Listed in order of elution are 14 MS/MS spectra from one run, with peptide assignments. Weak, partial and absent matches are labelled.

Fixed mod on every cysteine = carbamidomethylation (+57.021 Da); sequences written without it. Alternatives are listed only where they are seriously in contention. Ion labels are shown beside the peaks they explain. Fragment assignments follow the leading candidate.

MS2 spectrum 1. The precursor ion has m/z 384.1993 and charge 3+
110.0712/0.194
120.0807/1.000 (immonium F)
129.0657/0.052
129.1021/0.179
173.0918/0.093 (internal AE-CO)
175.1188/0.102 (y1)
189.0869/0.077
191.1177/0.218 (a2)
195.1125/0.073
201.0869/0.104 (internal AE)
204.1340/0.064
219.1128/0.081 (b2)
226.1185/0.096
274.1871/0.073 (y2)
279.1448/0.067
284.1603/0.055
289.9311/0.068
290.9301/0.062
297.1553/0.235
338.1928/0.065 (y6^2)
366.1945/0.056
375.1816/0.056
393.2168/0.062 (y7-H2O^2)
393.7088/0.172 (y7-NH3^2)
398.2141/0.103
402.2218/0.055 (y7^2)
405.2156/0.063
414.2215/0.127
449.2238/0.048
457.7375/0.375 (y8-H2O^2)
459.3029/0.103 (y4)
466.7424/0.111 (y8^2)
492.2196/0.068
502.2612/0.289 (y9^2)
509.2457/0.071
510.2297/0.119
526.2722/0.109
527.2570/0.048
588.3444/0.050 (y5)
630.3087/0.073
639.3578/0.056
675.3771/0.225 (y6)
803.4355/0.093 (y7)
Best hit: FAEQSEGKVR, near certain
Molecular formula: C49H79N15O17 | Theoretical neutral mass: 1149.5778 Da | Cleavages seen: 8 of 9

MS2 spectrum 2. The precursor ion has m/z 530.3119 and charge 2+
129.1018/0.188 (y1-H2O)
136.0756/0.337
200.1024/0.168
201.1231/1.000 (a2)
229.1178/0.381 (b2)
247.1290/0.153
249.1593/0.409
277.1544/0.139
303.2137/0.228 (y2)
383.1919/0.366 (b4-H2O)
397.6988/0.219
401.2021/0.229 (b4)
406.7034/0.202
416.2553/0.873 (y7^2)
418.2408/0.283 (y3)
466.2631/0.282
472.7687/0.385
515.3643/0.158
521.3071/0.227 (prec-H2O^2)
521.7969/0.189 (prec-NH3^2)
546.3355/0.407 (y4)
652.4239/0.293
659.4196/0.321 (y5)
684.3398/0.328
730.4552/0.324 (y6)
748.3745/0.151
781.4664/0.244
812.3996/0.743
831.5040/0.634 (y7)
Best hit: DITALKDRK, near certain
Molecular formula: C45H82N14O15 | Theoretical neutral mass: 1058.6084 Da | Cleavages seen: 6 of 8

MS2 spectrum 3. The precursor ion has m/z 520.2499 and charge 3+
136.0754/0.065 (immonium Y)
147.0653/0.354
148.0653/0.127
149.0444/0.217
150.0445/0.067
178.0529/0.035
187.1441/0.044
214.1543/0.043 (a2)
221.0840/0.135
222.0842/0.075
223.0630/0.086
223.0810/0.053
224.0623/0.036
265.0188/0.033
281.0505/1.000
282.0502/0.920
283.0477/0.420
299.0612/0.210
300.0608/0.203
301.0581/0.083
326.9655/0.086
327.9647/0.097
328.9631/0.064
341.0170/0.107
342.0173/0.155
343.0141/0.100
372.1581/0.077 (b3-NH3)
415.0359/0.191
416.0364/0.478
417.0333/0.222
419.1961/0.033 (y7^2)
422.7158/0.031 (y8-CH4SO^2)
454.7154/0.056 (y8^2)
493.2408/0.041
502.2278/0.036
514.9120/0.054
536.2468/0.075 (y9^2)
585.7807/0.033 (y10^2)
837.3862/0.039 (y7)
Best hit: QLM[+15.9949]VYAGESNM[+15.9949]KR, very likely
Molecular formula: C64H107N19O22S2 | Theoretical neutral mass: 1557.7279 Da | Cleavages seen: 4 of 12

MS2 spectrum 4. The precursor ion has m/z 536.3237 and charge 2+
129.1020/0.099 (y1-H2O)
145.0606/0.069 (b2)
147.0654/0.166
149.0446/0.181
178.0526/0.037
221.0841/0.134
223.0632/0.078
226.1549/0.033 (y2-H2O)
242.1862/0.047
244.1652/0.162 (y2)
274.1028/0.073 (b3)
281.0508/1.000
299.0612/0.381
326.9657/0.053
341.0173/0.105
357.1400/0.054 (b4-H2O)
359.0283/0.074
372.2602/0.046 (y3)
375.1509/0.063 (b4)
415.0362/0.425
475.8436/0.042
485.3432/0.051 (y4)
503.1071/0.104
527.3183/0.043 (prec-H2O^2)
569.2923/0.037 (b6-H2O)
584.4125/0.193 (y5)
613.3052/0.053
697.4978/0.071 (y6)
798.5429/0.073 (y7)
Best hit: SGETIVLKPK, near certain
Molecular formula: C48H86N12O15 | Theoretical neutral mass: 1070.6336 Da | Cleavages seen: 7 of 9

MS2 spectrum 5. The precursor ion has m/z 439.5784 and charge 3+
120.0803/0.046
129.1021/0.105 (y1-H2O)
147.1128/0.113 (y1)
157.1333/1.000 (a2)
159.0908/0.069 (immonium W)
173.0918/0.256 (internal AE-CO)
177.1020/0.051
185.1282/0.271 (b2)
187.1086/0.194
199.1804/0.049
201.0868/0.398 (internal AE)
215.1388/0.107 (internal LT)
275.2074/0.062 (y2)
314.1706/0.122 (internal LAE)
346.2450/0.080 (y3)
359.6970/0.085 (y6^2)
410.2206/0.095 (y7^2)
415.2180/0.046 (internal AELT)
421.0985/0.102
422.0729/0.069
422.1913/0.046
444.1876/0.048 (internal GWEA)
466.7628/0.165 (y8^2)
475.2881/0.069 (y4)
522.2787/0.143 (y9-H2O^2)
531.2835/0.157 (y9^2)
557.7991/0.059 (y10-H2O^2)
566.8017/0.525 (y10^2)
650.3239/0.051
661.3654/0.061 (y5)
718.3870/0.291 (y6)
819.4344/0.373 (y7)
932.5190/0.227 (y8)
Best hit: ALAELTGWEAKK, near certain
Molecular formula: C60H97N15O18 | Theoretical neutral mass: 1315.7136 Da | Cleavages seen: 10 of 11

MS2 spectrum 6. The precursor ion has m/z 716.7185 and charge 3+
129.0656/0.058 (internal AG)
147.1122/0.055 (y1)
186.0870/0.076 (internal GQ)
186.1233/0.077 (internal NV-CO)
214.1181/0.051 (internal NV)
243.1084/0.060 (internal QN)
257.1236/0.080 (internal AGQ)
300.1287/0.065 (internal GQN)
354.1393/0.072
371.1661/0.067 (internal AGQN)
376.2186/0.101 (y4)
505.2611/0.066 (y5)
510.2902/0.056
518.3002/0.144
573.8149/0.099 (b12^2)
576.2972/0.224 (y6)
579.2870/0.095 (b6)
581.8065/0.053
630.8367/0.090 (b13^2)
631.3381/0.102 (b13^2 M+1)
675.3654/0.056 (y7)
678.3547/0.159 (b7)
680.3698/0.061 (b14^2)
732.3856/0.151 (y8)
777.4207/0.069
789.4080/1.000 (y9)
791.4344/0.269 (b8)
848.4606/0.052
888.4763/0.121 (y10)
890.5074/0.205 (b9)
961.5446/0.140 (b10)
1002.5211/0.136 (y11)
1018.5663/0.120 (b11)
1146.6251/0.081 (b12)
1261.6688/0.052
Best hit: IGGDVHVLVAGQNVGGVAESAAK, near certain
Molecular formula: C92H154N28O31 | Theoretical neutral mass: 2147.1335 Da | Cleavages seen: 15 of 22

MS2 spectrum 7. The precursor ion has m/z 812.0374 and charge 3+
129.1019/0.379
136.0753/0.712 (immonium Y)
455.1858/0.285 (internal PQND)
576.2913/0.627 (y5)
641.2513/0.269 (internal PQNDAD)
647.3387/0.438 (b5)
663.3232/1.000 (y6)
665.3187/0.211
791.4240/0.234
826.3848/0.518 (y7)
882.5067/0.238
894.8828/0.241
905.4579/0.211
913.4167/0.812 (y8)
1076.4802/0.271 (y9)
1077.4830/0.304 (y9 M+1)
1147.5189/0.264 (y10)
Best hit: KLEEFPQNDADAYSYSGALCR, very likely
Molecular formula: C105H156N28O37S | Theoretical neutral mass: 2433.0907 Da | Cleavages seen: 7 of 20

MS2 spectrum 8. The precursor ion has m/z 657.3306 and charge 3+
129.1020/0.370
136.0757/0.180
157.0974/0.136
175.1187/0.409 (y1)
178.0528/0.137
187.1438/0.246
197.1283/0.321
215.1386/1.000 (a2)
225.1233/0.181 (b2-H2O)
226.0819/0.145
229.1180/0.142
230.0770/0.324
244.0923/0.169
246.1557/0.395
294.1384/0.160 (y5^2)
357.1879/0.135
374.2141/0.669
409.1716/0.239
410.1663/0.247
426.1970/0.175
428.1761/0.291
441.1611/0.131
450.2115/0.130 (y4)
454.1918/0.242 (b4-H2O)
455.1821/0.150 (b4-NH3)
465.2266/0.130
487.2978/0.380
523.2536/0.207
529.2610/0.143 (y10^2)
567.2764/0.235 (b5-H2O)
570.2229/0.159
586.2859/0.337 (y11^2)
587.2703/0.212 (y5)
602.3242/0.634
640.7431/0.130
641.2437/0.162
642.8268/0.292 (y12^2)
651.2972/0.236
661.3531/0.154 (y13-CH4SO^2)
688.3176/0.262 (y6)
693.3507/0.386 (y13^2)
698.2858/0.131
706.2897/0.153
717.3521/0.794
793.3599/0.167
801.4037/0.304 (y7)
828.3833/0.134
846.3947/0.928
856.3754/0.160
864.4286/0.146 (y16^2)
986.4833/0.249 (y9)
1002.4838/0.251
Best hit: EIDNLTINAGQLTHAM[+15.9949]GR, near certain
Molecular formula: C81H136N26O29S | Theoretical neutral mass: 1968.9687 Da | Cleavages seen: 11 of 17

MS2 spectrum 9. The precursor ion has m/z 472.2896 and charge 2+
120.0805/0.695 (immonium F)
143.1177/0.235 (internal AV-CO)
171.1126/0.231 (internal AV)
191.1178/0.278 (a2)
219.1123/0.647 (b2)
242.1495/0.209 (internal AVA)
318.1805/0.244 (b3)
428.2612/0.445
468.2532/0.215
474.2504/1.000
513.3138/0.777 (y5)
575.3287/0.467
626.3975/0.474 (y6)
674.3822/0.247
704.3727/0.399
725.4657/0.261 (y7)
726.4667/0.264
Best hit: FAVIAVAPR, very likely
Molecular formula: C45H74N12O10 | Theoretical neutral mass: 942.5651 Da | Cleavages seen: 3 of 8

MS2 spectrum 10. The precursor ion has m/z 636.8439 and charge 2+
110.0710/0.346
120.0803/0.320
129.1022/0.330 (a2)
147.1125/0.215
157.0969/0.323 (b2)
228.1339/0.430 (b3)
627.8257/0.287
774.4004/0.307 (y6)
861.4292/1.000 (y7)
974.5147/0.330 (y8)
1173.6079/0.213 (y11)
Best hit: VGAALSLDELER, near certain
Molecular formula: C54H93N15O20 | Theoretical neutral mass: 1271.6721 Da | Cleavages seen: 6 of 11

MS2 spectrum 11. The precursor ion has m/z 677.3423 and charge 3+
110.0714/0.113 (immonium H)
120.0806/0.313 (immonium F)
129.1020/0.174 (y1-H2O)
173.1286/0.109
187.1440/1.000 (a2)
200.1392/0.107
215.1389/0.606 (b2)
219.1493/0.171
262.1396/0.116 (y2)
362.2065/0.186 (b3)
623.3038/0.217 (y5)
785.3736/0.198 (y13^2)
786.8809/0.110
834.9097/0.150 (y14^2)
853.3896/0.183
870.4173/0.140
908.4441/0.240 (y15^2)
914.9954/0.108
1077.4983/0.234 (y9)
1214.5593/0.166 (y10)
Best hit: TLFVNIQHPGNWPYTDK, very likely
Molecular formula: C95H136N24O26 | Theoretical neutral mass: 2029.0058 Da | Cleavages seen: 7 of 16

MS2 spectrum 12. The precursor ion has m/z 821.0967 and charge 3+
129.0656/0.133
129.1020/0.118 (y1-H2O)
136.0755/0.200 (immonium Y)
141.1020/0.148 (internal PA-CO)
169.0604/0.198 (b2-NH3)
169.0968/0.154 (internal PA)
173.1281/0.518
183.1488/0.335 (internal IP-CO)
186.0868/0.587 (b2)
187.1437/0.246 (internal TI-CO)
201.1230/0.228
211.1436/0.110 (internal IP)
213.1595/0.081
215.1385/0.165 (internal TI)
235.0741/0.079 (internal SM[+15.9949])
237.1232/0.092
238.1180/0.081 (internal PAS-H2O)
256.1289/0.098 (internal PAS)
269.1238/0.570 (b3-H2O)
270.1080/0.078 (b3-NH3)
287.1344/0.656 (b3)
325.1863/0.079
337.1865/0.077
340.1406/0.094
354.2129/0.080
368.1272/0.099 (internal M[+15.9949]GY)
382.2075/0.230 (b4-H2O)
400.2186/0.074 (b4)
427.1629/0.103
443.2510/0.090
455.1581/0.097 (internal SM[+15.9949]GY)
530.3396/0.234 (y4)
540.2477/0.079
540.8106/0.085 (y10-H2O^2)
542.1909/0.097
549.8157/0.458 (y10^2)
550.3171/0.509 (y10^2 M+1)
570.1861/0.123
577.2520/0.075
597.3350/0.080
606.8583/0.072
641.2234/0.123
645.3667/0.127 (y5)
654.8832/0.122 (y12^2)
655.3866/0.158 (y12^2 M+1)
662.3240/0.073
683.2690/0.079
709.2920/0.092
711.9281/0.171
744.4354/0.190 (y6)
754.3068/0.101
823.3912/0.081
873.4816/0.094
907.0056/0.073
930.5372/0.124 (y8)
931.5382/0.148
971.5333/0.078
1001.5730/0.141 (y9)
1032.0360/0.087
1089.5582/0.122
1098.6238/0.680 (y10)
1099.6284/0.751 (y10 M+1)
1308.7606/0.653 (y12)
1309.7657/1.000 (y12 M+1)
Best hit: GQTIADSM[+15.9949]GYIPLPASVVDQVRK, very likely
Molecular formula: C107H177N29O35S | Theoretical neutral mass: 2460.2683 Da | Cleavages seen: 10 of 22

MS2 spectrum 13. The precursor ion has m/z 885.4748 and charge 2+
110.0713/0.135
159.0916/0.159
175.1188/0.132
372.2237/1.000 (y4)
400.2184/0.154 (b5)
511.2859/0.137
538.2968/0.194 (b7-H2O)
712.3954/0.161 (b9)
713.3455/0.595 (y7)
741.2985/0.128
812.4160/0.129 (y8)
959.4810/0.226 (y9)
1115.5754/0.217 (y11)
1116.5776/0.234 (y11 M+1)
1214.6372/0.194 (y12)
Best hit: ATGGIGVVGVFVPEDPGAK, very likely
Molecular formula: C80H128N20O25 | Theoretical neutral mass: 1768.9359 Da | Cleavages seen: 8 of 18

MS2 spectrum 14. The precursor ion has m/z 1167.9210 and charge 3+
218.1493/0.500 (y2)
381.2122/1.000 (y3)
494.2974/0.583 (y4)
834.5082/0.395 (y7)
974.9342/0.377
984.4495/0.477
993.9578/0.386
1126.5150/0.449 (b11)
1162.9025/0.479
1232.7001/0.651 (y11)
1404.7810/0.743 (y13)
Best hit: DSVHGPFDGTITIDEANNTITANGNLIQVIYAK, toss-up

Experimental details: Sample details: material: biological traces on historical clothing; extract: SDS-PAGE single band, trypsin digest. Proteolysis: trypsin. MS used: Orbitrap Astral.